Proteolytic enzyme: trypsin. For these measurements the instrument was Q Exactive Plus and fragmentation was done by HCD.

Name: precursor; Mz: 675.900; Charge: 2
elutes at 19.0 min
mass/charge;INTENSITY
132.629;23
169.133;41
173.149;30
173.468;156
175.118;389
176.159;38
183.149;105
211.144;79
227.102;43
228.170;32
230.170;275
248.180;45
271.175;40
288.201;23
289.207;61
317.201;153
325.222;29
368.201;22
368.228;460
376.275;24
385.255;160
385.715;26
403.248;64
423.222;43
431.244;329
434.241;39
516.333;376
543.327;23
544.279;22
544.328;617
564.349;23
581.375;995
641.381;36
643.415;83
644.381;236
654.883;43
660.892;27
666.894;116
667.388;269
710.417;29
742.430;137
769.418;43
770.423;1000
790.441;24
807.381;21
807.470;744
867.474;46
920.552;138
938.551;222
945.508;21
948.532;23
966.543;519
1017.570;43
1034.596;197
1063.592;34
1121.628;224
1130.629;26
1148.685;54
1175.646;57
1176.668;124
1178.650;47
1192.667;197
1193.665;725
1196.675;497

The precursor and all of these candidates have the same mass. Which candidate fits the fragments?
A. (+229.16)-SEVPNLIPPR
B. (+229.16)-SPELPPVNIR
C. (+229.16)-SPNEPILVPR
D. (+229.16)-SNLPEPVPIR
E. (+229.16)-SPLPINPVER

(+229.16)-SNLPEPVPIR, option D. In terms of matched b and y ions, the counts are 4 for A, 6 for B, 5 for C, 16 for D and 4 for E.

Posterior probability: 99%
Marked peaks: 175.118 = y1+, 288.201 = y2+, 385.255 = y3+, 581.375 = y5+, 710.417 = y6+, 807.470 = y7+, 920.552 = y8+, 1034.596 = y9+, 317.201 = b1+, 431.244 = b2+, 544.328 = b3+, 641.381 = b4+, 770.423 = b5+, 867.474 = b6+, 966.543 = b7+, 1063.592 = b8+, 271.175 = y2-NH3+, 368.228 = y3-NH3+, 564.349 = y5-NH3+, 790.441 = y7-NH3+, 1017.570 = y9-NH3+, 948.532 = b7-H2O+, 289.207 = a1+, 403.248 = a2+, 516.333 = a3+, 742.430 = a5+, 938.551 = a7+, 666.894 = p-H2O++, 667.388 = p-NH3++, 183.149 = internal LP-CO, 211.144 = internal LP, 227.102 = internal PE, 423.222 = internal PEPV, 230.170 = intact tag